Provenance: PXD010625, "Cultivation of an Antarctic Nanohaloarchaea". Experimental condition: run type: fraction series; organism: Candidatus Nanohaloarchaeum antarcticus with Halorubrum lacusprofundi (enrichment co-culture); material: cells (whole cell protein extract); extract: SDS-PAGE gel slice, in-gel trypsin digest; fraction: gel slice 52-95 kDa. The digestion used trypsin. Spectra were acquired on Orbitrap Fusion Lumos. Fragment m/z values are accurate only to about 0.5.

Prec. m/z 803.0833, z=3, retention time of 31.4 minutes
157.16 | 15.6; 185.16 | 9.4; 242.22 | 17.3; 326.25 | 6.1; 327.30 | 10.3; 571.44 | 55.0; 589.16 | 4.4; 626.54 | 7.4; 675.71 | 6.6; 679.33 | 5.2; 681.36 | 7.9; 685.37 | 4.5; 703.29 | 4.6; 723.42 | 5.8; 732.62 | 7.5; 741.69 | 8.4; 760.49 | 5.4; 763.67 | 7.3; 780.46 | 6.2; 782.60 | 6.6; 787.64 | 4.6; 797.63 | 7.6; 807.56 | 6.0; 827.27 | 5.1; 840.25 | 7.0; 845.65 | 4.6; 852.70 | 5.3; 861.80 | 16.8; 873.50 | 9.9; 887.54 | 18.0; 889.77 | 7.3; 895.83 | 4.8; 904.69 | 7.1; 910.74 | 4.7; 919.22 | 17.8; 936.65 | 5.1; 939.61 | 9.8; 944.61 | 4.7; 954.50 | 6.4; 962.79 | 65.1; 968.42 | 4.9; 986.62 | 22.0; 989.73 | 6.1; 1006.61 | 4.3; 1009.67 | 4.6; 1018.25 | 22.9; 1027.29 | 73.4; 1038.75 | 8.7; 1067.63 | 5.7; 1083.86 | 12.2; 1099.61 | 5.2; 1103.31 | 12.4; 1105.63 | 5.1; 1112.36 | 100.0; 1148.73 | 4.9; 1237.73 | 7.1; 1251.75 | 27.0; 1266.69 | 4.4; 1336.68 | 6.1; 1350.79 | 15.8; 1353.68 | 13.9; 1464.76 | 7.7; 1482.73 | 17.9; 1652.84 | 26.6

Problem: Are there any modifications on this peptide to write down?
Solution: No modification to report.

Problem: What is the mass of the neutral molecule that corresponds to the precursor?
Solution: 2406.228 Da, found by subtracting 1.00728 from the m/z and multiplying the difference by 3.

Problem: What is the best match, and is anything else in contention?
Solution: ALGLESDEEIVHKVSNDPEVVK - high, 99%

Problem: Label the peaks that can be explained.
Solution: 571.44 [y5], 887.54 [y8 +SND], 986.62 [y9 +V], 1251.75 [y11 +HK], 626.54 [y11 2+], 1350.79 [y12 +V], 732.62 [y13 2+ +I], 962.79 [y17 2+], 1027.29 [y18 2+ +E], 1083.86 [y19 2+ +L], 1112.36 [y20 2+ +G], 741.69 [y20 3+], 185.16 [b2 +AL], 242.22 [b3 +G], 944.61 [b9], 1018.25 [y18-H2O 2+], 1103.31 [y20-H2O 2+], 157.16 [a2], 327.30 [y3-H2O or a4], 861.80 [y15 2+ or b16 2+], 919.22 [y16 2+ or b17 2+]

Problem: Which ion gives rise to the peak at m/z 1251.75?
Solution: m/z 1251.75, ion y11, the last 11 residues (HKVSNDPEVVK), charge 1+.